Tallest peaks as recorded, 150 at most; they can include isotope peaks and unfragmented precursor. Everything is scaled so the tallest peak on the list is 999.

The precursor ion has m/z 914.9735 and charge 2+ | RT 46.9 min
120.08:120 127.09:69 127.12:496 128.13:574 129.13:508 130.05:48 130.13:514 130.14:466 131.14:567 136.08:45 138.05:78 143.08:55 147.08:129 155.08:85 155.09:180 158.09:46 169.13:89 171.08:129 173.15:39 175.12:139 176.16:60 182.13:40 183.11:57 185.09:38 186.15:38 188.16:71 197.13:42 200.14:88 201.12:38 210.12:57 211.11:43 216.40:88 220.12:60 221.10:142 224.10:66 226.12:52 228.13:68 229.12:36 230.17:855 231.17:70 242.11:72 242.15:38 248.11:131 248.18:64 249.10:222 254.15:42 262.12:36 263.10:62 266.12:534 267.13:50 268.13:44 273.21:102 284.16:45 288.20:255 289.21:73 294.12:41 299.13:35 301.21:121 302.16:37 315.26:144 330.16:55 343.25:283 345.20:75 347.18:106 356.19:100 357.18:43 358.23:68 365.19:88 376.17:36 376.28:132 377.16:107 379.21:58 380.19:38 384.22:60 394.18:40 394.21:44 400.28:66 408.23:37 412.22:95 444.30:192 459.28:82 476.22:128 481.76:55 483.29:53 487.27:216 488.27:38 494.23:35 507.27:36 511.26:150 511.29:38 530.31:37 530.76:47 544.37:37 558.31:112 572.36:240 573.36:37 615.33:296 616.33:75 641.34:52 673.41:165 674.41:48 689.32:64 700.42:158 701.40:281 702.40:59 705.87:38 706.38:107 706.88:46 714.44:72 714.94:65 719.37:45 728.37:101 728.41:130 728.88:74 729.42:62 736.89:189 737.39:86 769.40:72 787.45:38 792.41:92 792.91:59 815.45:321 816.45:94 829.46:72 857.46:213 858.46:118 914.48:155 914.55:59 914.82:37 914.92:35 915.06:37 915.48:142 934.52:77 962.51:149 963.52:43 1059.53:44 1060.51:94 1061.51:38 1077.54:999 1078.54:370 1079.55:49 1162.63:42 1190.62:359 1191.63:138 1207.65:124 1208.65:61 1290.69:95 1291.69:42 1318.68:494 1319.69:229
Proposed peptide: [TMT6plex]-LTQENFDLQHQVQ - confident, 99%
PTMs: a TMT 6/10/11-plex tag on the N-terminus
Elemental formula: C77[13C]4H126N21[15N]O26
Matched intensity: 56%
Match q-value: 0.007
Cleavage: one end was not made by the enzyme
What each peak is: y1 +Q at 147.08; y4 +HQV at 511.26; b1 +[TMT6plex]-L at 343.25; b2 +T at 444.30; b3 +Q at 572.36; b4 +E at 701.40; b5 +N at 815.45; b6 +F at 962.51; b7 +D at 1077.54; b8 +L at 1190.62; b9 +Q at 1318.68; b10^2 +H at 728.37; b11^2 +Q at 792.41; y2-H2O at 228.13; y2-NH3 at 229.12; y3-H2O at 356.19; y3-NH3 at 357.18; y4-NH3 at 494.23; b7-H2O at 1059.53; b7-NH3 at 1060.51; b10-H2O^2 at 719.37; a1 at 315.26; a3 at 544.37; a4 at 673.41; a5 at 787.45; a6 at 934.52; a8 at 1162.63; a9 at 1290.69; int(HQV) at 365.19; int(LQH) at 379.21; int(QHQ) at 394.18; int(LQHQ) at 507.27; immonium F at 120.08; cleaved tag at 230.17; reporter at 127.12; reporter at 128.13; reporter at 129.13; reporter at 130.13; reporter at 130.14; reporter at 131.14; cleaved tag+i at 231.17; b3+i at 573.36; a4+i at 674.41; b4+i at 702.40; b10^2+i at 728.88; b11^2+i at 792.91; b5+i at 816.45; b6+i at 963.52; b7-NH3+i at 1061.51; b7+i at 1078.54; b7+2i at 1079.55; b8+i at 1191.63; a9+i at 1291.69; b9+i at 1319.69

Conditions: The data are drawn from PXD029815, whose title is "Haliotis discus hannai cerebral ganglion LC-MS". organism=Haliotis discus hannai. Experimental condition: run type: fraction series; material: cerebral ganglion; time of day: 00:00 (group D) and 12:00 (group L) mixed in TMT set. The proteins had been digested by trypsin. Acquisition details: instrument LTQ FT, fragmentation HCD.